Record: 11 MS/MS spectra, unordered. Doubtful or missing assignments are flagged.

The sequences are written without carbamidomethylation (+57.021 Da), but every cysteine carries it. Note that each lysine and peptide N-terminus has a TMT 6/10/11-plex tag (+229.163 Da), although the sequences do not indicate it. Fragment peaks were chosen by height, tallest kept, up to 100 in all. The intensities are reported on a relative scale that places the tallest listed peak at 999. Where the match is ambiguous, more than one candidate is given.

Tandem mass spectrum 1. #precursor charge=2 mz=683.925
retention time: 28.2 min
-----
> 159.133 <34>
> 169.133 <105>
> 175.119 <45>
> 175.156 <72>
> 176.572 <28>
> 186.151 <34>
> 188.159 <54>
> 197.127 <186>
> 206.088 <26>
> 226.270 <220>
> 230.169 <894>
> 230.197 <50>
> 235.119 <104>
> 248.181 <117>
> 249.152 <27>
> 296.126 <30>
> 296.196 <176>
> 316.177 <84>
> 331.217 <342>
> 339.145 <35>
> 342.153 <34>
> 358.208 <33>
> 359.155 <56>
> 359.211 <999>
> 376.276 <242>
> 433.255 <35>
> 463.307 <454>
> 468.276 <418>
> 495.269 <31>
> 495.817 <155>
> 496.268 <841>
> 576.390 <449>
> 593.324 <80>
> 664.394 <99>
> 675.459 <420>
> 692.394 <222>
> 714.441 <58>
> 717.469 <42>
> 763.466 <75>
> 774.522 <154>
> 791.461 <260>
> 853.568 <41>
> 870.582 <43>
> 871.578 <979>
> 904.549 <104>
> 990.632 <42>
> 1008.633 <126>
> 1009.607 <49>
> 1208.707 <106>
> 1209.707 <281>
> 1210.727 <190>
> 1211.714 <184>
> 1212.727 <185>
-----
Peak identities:
mz,ion
169.133,int(PV-CO)
197.127,int(PV)
230.169,whole tag
235.119,int(HP)
296.196,int(PVV)
331.217,a1
359.211,b1
376.276,y1
433.255,int(HPVV)
463.307,y2
468.276,a2
495.817,y7-H2O^2
496.268,b2
576.390,y3
593.324,b3
664.394,a4
675.459,y4
692.394,b4
763.466,a5
774.522,y5
791.461,b5
853.568,y6-H2O
871.578,y6
904.549,b6
990.632,y7-H2O
1008.633,y7
First choice: EHPVVISK (confidence 99%)
Modified residues: only the fixed ones
Matched intensity: 79%
Source protein: Multifunctional protein CAD (CAD, P27708)
Residues: 1120-1127

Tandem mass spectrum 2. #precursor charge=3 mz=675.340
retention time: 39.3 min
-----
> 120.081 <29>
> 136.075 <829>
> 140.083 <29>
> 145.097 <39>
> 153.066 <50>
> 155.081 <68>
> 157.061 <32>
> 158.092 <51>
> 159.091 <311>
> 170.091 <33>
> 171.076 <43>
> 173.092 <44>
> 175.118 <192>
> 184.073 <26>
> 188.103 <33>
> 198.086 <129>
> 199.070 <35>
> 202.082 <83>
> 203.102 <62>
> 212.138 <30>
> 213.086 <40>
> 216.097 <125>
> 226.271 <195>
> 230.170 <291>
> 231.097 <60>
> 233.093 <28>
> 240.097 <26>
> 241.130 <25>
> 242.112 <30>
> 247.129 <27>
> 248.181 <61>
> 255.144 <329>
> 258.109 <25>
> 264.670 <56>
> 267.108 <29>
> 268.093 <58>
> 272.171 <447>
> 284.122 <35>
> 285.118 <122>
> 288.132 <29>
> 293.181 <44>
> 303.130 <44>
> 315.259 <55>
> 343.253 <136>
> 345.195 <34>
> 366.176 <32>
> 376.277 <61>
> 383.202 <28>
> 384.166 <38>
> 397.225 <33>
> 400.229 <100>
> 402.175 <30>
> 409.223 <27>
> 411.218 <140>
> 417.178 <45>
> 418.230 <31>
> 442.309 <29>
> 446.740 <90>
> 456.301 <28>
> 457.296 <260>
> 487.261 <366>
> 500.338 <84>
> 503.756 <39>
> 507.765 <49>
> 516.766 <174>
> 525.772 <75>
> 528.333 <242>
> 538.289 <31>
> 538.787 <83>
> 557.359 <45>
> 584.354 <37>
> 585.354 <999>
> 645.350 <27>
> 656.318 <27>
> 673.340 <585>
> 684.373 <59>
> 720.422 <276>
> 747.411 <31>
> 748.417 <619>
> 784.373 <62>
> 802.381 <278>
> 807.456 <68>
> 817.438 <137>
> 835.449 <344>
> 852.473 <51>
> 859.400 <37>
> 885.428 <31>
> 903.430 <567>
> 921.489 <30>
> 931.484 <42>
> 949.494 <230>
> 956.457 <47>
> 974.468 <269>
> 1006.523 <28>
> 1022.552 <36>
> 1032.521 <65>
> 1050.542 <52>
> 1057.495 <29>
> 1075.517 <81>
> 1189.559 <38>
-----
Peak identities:
mz,ion
136.075,Imm-Y
145.097,int(TA-CO)
155.081,int(TA-H2O)
158.092,y1-NH3
159.091,Imm-W
173.092,int(TA)
175.118,y1
184.073,int(SN-H2O)
188.103,int(NT-CO)
198.086,int(NT-H2O)
202.082,int(SN)
203.102,int(TE-CO)
213.086,int(TE-H2O)
216.097,int(NT)
230.170,whole tag
231.097,int(TE)
255.144,y2-NH3
272.171,y2
285.118,int(SNT-H2O)
303.130,int(SNT)
315.259,a1
343.253,b1
383.202,y3-NH3
384.166,int(WSQ-H2O)
400.229,y3
402.175,int(WSQ)
417.178,int(TEW)
457.296,b2
487.261,y4
500.338,a3
528.333,b3
557.359,a4
585.354,b4
656.318,y5-NH3
673.340,y5
720.422,a5
748.417,b5
802.381,y6
807.456,a6
817.438,b6-H2O
835.449,b6
885.428,y7-H2O
903.430,y7
931.484,b7-H2O
949.494,b7
956.457,y8-H2O
974.468,y8
1032.521,b8-H2O
1050.542,b8
1057.495,y9-H2O
1075.517,y9
1189.559,y10
First choice: LNAGYSNTATEWSQPR (confidence 99%)
Modified residues: only the fixed ones
Matched intensity: 81%
Source protein: WD repeat and HMG-box DNA-binding protein 1 (WDHD1, O75717)
Residues: 841-856

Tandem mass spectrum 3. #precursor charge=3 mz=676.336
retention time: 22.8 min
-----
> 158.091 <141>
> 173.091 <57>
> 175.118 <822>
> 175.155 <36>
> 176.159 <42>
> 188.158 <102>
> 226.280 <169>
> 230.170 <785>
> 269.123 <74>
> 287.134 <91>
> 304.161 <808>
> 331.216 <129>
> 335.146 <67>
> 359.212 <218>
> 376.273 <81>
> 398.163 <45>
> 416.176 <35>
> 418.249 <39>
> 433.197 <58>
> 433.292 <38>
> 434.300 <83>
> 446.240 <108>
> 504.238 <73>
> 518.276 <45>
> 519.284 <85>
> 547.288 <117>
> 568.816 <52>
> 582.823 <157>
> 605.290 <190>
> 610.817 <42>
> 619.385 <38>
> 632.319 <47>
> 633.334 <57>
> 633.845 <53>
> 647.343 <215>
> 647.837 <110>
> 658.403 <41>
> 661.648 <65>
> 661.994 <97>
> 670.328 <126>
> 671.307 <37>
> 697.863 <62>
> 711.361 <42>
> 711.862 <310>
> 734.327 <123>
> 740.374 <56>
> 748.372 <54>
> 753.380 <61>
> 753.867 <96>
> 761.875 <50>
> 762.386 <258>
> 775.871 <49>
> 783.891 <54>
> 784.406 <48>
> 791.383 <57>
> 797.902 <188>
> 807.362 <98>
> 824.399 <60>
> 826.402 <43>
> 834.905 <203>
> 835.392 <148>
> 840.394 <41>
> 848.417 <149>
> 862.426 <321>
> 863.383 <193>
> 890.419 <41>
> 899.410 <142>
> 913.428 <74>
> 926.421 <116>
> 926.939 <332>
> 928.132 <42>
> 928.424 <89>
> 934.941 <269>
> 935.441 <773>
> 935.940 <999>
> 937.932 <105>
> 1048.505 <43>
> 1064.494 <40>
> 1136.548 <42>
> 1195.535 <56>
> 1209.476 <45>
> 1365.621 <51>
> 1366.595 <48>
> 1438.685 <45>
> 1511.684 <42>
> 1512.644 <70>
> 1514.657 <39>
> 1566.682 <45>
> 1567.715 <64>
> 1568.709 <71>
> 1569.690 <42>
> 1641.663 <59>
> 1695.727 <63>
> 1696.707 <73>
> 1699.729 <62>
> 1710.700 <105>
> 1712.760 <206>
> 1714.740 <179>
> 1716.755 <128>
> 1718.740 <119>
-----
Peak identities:
mz,ion
158.091,y1-NH3
173.091,int(TA)
175.118,y1
230.170,whole tag
287.134,y2-NH3
304.161,y2
331.216,a1
359.212,b1
416.176,y3-NH3
418.249,a2
433.197,y3
446.240,b2
504.238,y4
547.288,b3
582.823,b6^2
605.290,y5
610.817,y8^2
647.343,b7^2
670.328,prec-H2O^3
711.862,b8^2
734.327,y6
753.380,b9-H2O^2
753.867,b9-NH3^2
762.386,b9^2
791.383,y11^2
797.902,b10^2
807.362,b5
826.402,y12-NH3^2
834.905,y12^2
862.426,b11^2
863.383,y7
926.939,b12^2
First choice: ESTEMKEETAEER (confidence 99%)
Modified residues: only the fixed ones
Matched intensity: 49%
Source protein: E3 ubiquitin-protein ligase RNF123 (RNF123, Q5XPI4)
Residues: 468-480

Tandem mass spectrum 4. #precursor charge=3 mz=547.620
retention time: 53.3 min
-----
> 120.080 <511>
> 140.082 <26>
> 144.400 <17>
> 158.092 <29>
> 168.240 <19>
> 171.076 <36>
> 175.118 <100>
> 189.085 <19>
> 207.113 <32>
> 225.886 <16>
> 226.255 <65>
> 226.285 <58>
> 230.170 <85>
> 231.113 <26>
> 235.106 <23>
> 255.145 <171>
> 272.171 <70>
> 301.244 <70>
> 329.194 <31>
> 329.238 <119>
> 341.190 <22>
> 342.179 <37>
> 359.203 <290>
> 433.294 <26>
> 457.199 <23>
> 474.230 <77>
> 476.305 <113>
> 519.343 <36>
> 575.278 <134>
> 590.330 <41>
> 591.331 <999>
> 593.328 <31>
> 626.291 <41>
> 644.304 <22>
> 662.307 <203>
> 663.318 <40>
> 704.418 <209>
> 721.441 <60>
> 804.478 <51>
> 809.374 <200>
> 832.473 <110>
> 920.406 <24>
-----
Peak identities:
mz,ion
120.080,Imm-F
158.092,y1-NH3
171.076,int(ST-H2O)
175.118,y1
189.085,int(ST)
207.113,int(FS-CO)
230.170,whole tag
235.106,int(FS)
255.145,y2-NH3
272.171,y2
301.244,a1
329.238,b1
341.190,y3-H2O
342.179,y3-NH3
359.203,y3
457.199,y4-NH3
474.230,y4
476.305,b2
575.278,y5
591.331,b3
644.304,y6-H2O
662.307,y6
704.418,b4
804.478,a5
809.374,y7
832.473,b5
920.406,y8-NH3
First choice: VFDLQFSTDSPR (confidence 99%)
Modified residues: only the fixed ones
Matched intensity: 88%
Source protein: Condensin complex subunit 2 (NCAPH, Q15003)
Residues: 72-83

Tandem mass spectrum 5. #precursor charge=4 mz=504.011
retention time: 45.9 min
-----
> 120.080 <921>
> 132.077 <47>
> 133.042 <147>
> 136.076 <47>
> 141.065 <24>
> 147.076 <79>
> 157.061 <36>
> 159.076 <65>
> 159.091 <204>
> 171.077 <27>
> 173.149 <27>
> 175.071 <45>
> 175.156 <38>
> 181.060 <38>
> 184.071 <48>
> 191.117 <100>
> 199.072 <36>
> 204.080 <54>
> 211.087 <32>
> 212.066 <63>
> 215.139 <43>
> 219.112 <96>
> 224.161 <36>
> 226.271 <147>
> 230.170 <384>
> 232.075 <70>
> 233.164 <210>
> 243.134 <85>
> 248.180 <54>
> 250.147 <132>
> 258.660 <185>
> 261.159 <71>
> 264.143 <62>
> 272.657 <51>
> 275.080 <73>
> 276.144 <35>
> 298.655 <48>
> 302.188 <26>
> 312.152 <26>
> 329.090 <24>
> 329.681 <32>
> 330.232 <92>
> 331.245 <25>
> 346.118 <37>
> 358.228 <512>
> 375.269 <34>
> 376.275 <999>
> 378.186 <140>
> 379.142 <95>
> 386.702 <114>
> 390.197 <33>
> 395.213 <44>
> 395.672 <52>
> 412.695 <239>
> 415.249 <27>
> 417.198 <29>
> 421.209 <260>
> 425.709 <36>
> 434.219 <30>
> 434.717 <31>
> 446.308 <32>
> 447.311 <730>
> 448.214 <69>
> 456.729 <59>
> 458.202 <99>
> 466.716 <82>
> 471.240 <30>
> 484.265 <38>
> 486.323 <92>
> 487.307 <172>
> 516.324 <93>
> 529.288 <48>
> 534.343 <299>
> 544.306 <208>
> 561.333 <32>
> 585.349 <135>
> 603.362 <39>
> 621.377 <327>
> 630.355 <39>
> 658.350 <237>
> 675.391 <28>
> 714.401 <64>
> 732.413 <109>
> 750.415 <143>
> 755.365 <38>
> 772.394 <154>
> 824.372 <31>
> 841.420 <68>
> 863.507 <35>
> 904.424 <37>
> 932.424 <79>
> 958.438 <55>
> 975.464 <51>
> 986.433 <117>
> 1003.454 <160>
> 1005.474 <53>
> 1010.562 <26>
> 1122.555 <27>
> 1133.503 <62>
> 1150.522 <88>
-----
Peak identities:
mz,ion
120.080,Imm-F
133.042,Imm-C(cam)
141.065,int(SA-H2O)
147.076,int(SS-CO)
157.061,int(SS-H2O)
159.076,int(SA)
159.091,Imm-W
175.071,int(SS)
191.117,int(AF-CO)
204.080,int(CA-CO)
215.139,int(LE-CO)
219.112,int(AF)
224.161,y2^2
230.170,whole tag
232.075,int(CA)
233.164,int(FL-CO)
243.134,int(LE)
261.159,int(FL)
275.080,int(NC)
302.188,y4-H2O^2
330.232,a1
346.118,int(NCA)
358.228,b1
376.275,y1
379.142,int(CAF)
417.198,int(LESS)
447.311,y2
534.343,y3
544.306,b2
603.362,y4-H2O
621.377,y4
630.355,a3
658.350,b3
732.413,y5-H2O
750.415,y5
755.365,b4-NH3
772.394,b4
863.507,y6
904.424,a5
932.424,b5
975.464,a6
986.433,b6-NH3
1003.454,b6
1010.562,y7
1133.503,b7-NH3
1150.522,b7
First choice: QWNNCAFLESSAK (confidence 99%)
Modified residues: only the fixed ones
Matched intensity: 68%

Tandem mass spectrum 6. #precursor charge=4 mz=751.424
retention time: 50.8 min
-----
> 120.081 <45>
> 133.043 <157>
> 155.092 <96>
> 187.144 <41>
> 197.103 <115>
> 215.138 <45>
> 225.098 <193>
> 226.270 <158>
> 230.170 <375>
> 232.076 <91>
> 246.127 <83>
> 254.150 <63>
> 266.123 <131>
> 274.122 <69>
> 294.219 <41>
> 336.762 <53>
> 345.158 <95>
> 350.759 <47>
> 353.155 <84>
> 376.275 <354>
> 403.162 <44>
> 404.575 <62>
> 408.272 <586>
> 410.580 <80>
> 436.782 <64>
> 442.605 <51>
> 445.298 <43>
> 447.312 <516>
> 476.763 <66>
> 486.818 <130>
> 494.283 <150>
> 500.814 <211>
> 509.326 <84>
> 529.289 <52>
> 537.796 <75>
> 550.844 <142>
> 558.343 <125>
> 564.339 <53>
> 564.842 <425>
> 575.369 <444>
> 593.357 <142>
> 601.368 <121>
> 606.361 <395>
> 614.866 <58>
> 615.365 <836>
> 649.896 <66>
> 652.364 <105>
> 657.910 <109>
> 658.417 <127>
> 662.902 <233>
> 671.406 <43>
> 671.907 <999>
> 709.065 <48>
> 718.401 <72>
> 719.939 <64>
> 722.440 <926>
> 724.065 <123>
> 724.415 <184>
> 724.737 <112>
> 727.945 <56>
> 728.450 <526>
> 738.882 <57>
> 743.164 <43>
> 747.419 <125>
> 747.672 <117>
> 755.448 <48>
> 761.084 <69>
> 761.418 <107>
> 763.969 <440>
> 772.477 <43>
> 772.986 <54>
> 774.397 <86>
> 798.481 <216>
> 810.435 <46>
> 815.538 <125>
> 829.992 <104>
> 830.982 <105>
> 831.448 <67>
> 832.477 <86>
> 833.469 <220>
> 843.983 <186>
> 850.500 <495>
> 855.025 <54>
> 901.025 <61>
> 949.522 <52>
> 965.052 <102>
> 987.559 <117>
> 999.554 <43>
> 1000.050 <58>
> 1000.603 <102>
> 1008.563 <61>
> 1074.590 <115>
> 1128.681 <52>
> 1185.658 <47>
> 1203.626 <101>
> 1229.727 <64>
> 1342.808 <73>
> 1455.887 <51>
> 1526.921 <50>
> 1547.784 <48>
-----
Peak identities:
mz,ion
120.081,Imm-F
133.043,Imm-C(cam)
187.144,int(TI-CO)
197.103,int(SH-CO)
215.138,int(TI)
225.098,int(SH)
230.170,whole tag
232.076,int(AC)
246.127,int(CI-CO)
266.123,int(HQ)
274.122,int(CI)
294.219,b1^2
345.158,int(IAC)
350.759,b2^2
353.155,int(SHQ)
376.275,y1
403.162,int(CIE)
408.272,b3^2
436.782,b4^2
447.312,y2
494.283,y6^2
500.814,b5^2
529.289,y7-NH3^2
537.796,y7^2
558.343,y3-NH3
564.842,b6^2
575.369,y3
606.361,b7-H2O^2
615.365,b7^2
662.902,b8-H2O^2
671.907,b8^2
718.401,b15^3
719.939,b9-NH3^2
722.440,y4
728.450,b9^2
738.882,y10^2
755.448,b10-NH3^2
761.084,b16^3
761.418,b16^3 13C
763.969,b10^2
774.397,y11^2
815.538,b3
833.469,y5-NH3
843.983,b11^2
850.500,y5
965.052,b13^2
987.559,y6
999.554,b14-H2O^2
1000.050,b14-NH3^2
1008.563,b14^2
1074.590,y7
1128.681,b6
1203.626,y8
1229.727,b7
1342.808,b8
1455.887,b9
1526.921,b10
1547.784,y11
First choice: KIDGQQTIIACIESHQFQAK (confidence 99%)
Modified residues: only the fixed ones
Matched intensity: 76%
Source protein: F-actin-capping protein subunit alpha-2 (CAPZA2, P47755)
Residues: 147-166

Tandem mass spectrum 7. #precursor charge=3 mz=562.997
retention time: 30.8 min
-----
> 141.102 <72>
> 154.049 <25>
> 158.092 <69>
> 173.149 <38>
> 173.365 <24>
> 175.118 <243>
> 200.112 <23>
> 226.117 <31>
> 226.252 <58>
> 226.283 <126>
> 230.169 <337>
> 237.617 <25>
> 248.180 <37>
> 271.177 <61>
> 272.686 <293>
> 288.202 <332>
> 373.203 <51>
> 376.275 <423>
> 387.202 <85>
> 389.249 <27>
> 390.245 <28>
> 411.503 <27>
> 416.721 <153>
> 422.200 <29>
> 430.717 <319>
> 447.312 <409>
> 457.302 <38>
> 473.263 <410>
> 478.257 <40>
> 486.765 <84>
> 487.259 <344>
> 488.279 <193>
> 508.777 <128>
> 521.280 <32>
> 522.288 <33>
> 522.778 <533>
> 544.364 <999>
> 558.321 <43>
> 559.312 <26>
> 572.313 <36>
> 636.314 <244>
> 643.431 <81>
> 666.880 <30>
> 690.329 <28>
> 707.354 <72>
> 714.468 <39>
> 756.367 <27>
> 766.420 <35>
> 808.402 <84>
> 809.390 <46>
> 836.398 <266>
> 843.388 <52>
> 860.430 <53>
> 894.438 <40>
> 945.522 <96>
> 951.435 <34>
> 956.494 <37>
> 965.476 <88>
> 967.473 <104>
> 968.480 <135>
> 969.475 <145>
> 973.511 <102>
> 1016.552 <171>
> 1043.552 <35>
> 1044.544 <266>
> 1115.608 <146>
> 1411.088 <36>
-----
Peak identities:
mz,ion
230.169,whole tag
272.686,y3^2
376.275,y1
387.202,b4^2
422.200,b5-NH3^2
430.717,b5^2
447.312,y2
478.257,b6-H2O^2
487.259,b6^2
522.778,b7^2
544.364,y3
572.313,b8^2
643.431,y4
714.468,y5
756.367,b4-NH3
860.430,b5
945.522,a6
956.494,b6-NH3
973.511,b6
1016.552,a7
1044.544,b7
First choice: REEESLAVPAK (confidence 99%)
Modified residues: only the fixed ones
Matched intensity: 54%
Source protein: Uncharacterized protein C19orf47 (C19orf47, Q8N9M1)
Residues: 189-199

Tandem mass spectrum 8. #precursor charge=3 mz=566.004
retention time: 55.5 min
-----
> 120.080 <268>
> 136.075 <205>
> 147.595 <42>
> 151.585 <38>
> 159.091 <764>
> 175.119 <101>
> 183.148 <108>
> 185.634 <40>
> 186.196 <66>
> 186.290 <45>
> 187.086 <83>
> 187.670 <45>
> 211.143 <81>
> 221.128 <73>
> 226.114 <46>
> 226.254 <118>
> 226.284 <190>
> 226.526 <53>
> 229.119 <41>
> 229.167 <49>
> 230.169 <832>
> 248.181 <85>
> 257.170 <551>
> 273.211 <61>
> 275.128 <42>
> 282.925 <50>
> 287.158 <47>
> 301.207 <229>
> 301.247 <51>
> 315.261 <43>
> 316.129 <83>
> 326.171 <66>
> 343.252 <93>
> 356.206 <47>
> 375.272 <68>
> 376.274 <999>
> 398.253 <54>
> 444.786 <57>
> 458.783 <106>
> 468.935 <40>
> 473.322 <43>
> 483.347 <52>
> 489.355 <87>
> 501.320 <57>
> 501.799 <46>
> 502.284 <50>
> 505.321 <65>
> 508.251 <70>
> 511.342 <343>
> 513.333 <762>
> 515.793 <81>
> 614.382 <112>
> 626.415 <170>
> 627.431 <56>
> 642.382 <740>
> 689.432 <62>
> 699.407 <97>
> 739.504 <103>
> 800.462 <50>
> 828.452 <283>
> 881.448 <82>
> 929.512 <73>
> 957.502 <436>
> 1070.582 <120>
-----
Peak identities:
mz,ion
159.091,Imm-W
183.148,int(PL-CO)
211.143,int(PL)
230.169,whole tag
257.170,y2^2
273.211,a1
301.207,b1
316.129,int(WE)
376.274,y1
398.253,b2
483.347,a3
511.342,b3
513.333,y2
614.382,a4
626.415,y3
642.382,b4
739.504,y4
800.462,a5
828.452,b5
929.512,a6
957.502,b6
1070.582,b7
First choice: APLMWELIHK (confidence 99%)
Modified residues: only the fixed ones
Matched intensity: 69%
Source protein: 12S rRNA N(4)-cytidine methyltransferase METTL15 (METTL15, A6NJ78)
Residues: 371-380

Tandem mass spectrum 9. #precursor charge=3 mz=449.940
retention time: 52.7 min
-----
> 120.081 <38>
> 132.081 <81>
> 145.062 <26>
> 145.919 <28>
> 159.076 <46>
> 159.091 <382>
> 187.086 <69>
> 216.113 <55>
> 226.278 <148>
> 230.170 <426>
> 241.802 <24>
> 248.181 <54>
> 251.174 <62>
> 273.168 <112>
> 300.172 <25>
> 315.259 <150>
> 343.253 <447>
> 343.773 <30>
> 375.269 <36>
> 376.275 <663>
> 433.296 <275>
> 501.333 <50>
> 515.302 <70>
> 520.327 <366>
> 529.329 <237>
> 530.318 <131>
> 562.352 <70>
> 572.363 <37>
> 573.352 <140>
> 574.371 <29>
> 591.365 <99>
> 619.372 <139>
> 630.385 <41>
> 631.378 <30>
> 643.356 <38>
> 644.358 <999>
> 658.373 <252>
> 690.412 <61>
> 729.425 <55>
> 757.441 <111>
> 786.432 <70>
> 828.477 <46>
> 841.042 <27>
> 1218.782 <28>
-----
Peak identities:
mz,ion
145.062,int(SG)
159.076,int(AS)
159.091,Imm-W
230.170,whole tag
315.259,a1
343.253,b1
376.275,y1
433.296,y2
501.333,a2
520.327,y3
529.329,b2
573.352,y4-H2O
591.365,y4
644.358,b3
757.441,b4
828.477,b5
First choice: IWDLASGK (confidence 99%)
Modified residues: only the fixed ones
Matched intensity: 71%
Source protein: Pleiotropic regulator 1 (PLRG1, O43660)
Residues: 230-237

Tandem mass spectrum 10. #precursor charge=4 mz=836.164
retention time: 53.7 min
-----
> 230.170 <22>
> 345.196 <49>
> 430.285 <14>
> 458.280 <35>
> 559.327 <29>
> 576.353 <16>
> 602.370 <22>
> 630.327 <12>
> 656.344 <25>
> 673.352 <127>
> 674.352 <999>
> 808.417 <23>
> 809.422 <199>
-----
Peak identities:
mz,ion
230.170,whole tag
345.196,b1
First choice: DPSSNDINGGMEPTPSTVSTPSPSADLLGLR (confidence 60%) or another sequence or form (confidence 40%)

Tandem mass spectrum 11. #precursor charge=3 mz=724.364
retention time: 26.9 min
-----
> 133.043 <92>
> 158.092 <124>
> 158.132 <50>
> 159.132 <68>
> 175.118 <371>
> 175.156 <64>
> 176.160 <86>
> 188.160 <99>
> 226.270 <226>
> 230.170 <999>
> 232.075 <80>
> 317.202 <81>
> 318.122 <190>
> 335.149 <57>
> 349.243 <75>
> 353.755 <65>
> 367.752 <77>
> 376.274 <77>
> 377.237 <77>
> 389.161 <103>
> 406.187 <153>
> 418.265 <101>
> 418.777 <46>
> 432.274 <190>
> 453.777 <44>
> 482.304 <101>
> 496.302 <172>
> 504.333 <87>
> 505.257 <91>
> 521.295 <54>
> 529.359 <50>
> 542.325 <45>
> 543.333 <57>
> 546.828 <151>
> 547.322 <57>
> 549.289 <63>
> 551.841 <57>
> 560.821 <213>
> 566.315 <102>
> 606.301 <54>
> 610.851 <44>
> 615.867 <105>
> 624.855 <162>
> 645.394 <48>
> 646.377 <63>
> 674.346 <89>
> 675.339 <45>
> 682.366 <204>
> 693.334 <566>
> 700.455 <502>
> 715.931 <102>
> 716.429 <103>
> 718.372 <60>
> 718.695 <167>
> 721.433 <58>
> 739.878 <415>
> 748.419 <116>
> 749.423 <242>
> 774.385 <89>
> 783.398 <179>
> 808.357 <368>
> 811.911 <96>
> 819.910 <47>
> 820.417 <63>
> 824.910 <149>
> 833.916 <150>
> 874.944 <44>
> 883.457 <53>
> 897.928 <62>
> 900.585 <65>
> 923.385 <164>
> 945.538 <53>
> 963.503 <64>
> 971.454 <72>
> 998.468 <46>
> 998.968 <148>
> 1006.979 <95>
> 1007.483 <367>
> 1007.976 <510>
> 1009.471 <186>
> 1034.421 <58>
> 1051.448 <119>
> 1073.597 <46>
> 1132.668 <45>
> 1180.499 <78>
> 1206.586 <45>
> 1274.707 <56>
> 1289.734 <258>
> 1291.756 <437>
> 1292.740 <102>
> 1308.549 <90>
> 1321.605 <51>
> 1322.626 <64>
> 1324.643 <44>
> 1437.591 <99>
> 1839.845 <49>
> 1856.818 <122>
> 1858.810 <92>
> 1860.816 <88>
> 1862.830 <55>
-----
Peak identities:
mz,ion
133.043,Imm-C(cam)
158.092,y1-NH3
175.118,y1
230.170,whole tag
318.122,y2-NH3
335.149,y2
349.243,a1
367.752,b2^2
377.237,b1
389.161,y3-NH3
406.187,y3
432.274,b3^2
496.302,b4^2
505.257,y4
560.821,b5^2
606.301,y5
624.855,b6^2
682.366,b7^2
693.334,y6
718.372,prec-H2O^3
718.695,prec-NH3^3
739.878,b8^2
774.385,b9-H2O^2
783.398,b9^2
808.357,y7
824.910,b10-H2O^2
833.916,b10^2
874.944,b11-NH3^2
883.457,b11^2
897.928,y13^2
923.385,y8
1034.421,y9-NH3
1051.448,y9
1180.499,y10
1308.549,y11
1437.591,y12
First choice: FKEQEQDDSTVACR (confidence 99%)
Modified residues: only the fixed ones
Matched intensity: 48%
Source protein: Lysine-specific demethylase 3B (KDM3B, Q7LBC6)
Residues: 925-938

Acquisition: organism=Homo sapiens. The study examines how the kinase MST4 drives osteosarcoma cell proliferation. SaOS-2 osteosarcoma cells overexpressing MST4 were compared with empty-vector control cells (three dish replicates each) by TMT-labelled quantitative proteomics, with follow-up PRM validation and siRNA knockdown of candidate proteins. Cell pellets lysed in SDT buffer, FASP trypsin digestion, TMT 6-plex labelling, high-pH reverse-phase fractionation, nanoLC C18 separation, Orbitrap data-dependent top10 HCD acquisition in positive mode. Sample conditions: strain: SaOS-2; material: osteosarcoma cells; tmt mix: MST4 overexpression and empty vector control, three replicates each. The protease here was trypsin. MS instrument: Orbitrap Fusion | fragmentation: HCD.